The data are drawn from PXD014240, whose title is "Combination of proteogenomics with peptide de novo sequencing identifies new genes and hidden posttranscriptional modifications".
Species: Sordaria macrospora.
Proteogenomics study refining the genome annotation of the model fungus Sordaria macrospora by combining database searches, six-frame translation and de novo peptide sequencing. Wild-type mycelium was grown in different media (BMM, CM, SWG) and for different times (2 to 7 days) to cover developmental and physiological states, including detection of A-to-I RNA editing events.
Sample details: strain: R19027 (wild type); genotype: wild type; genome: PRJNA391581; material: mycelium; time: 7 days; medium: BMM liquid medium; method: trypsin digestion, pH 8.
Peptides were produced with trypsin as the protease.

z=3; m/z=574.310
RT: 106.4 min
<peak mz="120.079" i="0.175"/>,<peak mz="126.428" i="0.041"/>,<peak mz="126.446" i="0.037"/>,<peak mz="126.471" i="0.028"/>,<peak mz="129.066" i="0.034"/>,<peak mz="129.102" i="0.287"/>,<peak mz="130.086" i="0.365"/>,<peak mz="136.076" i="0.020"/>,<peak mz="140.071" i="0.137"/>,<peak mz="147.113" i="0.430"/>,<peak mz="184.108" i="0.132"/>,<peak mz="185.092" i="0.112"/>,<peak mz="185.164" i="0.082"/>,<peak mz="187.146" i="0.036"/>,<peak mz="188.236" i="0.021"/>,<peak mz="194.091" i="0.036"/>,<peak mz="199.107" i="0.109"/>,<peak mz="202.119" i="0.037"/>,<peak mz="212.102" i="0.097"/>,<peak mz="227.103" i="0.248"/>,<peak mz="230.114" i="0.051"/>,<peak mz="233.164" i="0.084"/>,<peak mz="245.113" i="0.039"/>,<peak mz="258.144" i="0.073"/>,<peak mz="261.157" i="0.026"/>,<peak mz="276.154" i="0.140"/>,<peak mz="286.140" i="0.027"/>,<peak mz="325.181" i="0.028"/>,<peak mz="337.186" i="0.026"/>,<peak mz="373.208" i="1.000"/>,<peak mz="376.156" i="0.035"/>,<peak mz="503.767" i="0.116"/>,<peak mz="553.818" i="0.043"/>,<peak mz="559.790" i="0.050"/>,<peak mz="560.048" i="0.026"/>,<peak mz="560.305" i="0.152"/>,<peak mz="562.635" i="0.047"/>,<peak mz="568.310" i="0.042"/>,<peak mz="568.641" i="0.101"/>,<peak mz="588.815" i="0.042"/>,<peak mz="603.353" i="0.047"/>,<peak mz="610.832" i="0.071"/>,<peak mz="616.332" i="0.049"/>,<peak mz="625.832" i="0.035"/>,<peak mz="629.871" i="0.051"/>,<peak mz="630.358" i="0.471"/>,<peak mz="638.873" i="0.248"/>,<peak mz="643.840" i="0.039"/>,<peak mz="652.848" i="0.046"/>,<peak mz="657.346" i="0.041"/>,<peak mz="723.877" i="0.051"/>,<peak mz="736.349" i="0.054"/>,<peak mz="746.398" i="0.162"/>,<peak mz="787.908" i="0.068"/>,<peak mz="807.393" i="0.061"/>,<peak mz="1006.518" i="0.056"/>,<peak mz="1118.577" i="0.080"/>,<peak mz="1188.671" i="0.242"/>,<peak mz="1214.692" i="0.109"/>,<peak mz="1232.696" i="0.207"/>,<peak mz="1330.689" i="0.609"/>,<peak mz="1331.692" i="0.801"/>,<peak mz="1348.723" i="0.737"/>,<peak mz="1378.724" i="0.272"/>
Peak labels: y3 (373.208), b12-NH3 (1331.692), b12 (1348.723), b12-H2O (1330.689), y1 (147.113), y1-NH3 (130.086), y1-H2O (129.102), y12 (1378.724), internal PE (227.103), immonium F (120.079), y13++ (746.398), y2 (276.154), internal PE-CO (199.107), precursor-NH3+++ (568.641), b2-H2O (212.102), y10 (1118.577), y2-H2O (258.144), b2 (230.114), y10++ (559.790), y11++ (616.332), b5 (603.353), precursor-H2O+++ (568.310), a2 (202.119), b3-H2O (325.181)
ID: QTIFLPLIGLVDPEK + a calcium ion in place of two protons (+37.947 Da) (site open)
Confidence: fairly confident, 90%
Next best: nothing close
Organism: Sordaria macrospora